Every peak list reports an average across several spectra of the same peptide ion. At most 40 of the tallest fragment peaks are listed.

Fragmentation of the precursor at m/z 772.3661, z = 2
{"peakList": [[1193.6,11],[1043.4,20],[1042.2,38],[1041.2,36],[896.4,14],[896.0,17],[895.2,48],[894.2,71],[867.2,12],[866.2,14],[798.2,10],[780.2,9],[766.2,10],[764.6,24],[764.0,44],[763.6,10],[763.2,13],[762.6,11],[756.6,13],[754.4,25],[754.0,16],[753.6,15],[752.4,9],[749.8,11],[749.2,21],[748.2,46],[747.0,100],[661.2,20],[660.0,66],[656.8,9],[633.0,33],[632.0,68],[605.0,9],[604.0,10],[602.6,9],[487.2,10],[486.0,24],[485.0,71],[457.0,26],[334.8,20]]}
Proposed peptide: EPLYFFSPDIC[+57.0215]R (0.99)
Mods: carbamidomethylation on C11
Theoretical neutral mass: 1542.7177 Da
Matched intensity: 59%
Backbone bonds with an ion: 6 of 11
Peak assignments:
y2 +C[+57.0215]R: 334.8
y5 +PDI: 660.0
y6 +S: 747.0
y7 +F: 894.2
y8 +F: 1041.2
y9 2+ +Y: 602.6
b4-H2O: 485.0
b5-H2O: 632.0
b7-H2O: 866.2
p-H2O 2+: 763.2
p-NH3 2+: 764.0
b4-H2O M+1: 486.0
b5-H2O M+1: 633.0
y7 M+1: 895.2

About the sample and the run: The sample originates from Danio rerio. How were the ions fragmented? By CID. Fragment masses are of low resolution, good to about 0.5 m/z.